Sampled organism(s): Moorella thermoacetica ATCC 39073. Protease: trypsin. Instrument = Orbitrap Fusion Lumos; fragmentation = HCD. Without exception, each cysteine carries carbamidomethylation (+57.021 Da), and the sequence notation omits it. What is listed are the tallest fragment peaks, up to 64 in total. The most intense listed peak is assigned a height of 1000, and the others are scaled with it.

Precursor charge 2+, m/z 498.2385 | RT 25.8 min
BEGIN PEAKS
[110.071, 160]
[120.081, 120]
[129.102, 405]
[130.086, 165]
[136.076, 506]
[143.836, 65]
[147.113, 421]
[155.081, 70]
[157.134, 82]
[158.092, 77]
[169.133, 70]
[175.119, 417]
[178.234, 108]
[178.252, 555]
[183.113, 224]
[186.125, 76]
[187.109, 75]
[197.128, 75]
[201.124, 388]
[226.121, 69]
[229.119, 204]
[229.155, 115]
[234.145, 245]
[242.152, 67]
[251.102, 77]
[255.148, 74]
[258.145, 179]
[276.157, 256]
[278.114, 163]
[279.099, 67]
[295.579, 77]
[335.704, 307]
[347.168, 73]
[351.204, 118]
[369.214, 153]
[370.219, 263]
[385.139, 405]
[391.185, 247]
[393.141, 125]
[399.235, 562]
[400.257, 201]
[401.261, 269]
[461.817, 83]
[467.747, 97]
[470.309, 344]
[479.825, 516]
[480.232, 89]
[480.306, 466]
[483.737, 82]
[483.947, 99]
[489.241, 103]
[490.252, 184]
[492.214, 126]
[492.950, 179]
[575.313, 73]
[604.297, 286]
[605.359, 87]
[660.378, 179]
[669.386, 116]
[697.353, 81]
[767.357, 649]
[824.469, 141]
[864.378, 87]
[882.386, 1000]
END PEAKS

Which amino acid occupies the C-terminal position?
It is lysine (K).

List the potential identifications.
IDYNVDEK
Confidence in the match: 0.99

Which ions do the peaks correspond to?
y1-18 at 129.102 | y1-17 at 130.086 | imm(Y) at 136.076 | y1 at 147.113 | a2 at 201.124 | b2 at 229.119 | y2-18 at 258.145 | y2 at 276.157 | y3 at 391.185 | int. DYN at 393.141 | precursor-18^2 at 489.241 | y4 at 490.252 | y5 at 604.297 | y6 at 767.357 | y7-18 at 864.378 | y7 at 882.386